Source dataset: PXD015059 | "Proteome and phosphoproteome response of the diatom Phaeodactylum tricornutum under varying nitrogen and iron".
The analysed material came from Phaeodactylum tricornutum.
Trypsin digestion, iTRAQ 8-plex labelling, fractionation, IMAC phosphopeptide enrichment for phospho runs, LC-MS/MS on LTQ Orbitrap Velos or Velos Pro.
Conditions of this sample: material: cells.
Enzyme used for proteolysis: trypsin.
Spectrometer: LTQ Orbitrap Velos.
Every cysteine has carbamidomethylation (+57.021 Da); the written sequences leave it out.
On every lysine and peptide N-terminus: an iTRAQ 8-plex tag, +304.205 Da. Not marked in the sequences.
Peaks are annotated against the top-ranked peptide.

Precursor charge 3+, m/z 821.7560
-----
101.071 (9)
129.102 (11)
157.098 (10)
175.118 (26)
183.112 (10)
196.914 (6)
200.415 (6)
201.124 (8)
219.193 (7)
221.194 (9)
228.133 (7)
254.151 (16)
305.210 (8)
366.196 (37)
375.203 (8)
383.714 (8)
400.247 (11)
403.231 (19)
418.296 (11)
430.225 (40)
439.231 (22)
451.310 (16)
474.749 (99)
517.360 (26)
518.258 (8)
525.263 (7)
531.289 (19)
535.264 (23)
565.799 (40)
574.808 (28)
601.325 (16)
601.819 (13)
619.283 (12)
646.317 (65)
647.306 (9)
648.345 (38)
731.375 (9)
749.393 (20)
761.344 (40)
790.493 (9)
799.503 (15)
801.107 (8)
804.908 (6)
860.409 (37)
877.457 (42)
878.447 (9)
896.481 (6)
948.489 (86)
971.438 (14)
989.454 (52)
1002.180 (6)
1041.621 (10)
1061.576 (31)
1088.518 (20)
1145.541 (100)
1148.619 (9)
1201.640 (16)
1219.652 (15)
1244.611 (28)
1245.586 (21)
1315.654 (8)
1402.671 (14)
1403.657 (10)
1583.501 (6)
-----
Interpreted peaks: [(175.118, "y1"), (403.231, "y3"), (518.258, "y4"), (646.317, "y6"), (761.344, "y7"), (860.409, "y8"), (989.454, "y9"), (1088.518, "y10"), (1145.541, "y11"), (1244.611, "y12"), (1315.654, "y13"), (1402.671, "y14"), (535.264, "b2"), (648.345, "b3"), (749.393, "b4"), (877.457, "b5"), (948.489, "b6"), (1061.576, "b7"), (1148.619, "b8"), (1219.652, "b9"), (971.438, "y9-H2O"), (731.375, "b4-H2O"), (1201.640, "b9-H2O"), (129.102, "int VG-CO"), (157.098, "int VG"), (183.112, "int LS-H2O"), (201.124, "int LS"), (228.133, "int AVG"), (101.071, "Q immonium"), (305.210, "cleaved tag")]
Peptide: DDITQALSAVGVEVDGADLDR
Confidence: 0.99
PTMs: only the fixed ones
Mass error: +0.7 ppm
Explained intensity: 58%
Bonds covered: 17 of 20
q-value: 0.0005
Protein match: 60S acidic ribosomal protein P2 (PTTT1_LOCUS30630, A0A8J9X3U5)
Location: 21-41
Species: Phaeodactylum tricornutum
Neutral mass: 2462.246 Da
Order not shown by the fragments: D1-D2, G16-A17, L19-D20